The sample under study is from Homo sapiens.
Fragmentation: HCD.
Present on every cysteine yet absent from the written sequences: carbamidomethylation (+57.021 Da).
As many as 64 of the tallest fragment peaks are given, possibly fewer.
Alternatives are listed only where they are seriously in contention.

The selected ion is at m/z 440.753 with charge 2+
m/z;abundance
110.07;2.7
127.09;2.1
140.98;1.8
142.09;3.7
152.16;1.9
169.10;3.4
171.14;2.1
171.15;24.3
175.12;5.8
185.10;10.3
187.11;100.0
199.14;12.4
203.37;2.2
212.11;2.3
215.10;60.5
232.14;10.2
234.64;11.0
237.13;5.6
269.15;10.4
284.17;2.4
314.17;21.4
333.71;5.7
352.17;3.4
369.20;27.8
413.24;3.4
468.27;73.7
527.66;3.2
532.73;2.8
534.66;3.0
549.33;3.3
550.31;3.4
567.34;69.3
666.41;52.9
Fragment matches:
- y1+ +R, 175.12
- y2+ +G, 232.14
- y3+ +H, 369.20
- y4+ +V, 468.27
- y4++, 234.64
- y5+ +V, 567.34
- y5++, 284.17
- y6+ +V, 666.41
- y6++, 333.71
- b2+ +DV, 215.10
- b3+ +V, 314.17
- b4+ +V, 413.24
- y3-NH3+, 352.17
- y5-NH3+, 550.31
- a2+, 187.11
- internal-VV-CO, 171.15
- internal-VV, 199.14
- internal-VH, 237.13
- immonium H, 110.07
Ranking:
1) DVVVVHGR: high, 99%
Formula: C38H65N13O11; Monoisotopic mass: 879.4926 Da; Intensity explained: 90%; Bond coverage: 6 of 7; Organism: Homo sapiens; Order not shown by the fragments: D1-V2